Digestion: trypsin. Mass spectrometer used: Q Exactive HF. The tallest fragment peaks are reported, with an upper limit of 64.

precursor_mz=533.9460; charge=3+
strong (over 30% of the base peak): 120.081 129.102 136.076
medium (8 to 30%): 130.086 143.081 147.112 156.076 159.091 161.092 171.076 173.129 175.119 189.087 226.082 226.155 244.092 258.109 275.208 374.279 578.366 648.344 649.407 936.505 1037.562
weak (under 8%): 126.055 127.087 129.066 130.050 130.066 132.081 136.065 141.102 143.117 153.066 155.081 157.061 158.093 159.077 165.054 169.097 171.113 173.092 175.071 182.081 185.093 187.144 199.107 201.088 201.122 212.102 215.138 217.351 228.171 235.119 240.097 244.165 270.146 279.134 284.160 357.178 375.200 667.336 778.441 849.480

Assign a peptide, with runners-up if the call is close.
STSSSITSAEAGFVKK
Posterior probability: 0.99

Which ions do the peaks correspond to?
147.112 (y1+), 275.208 (y2+), 374.279 (y3+), 578.366 (y5+), 649.407 (y6+), 778.441 (y7+), 849.480 (y8+), 936.505 (y9+), 1037.562 (y10+), 189.087 (b2+), 129.102 (y1-H2O+), 130.086 (y1-NH3+), 171.076 (b2-H2O+), 258.109 (b3-H2O+), 161.092 (a2+), 375.200 (internal AGFV), 120.081 (immonium F)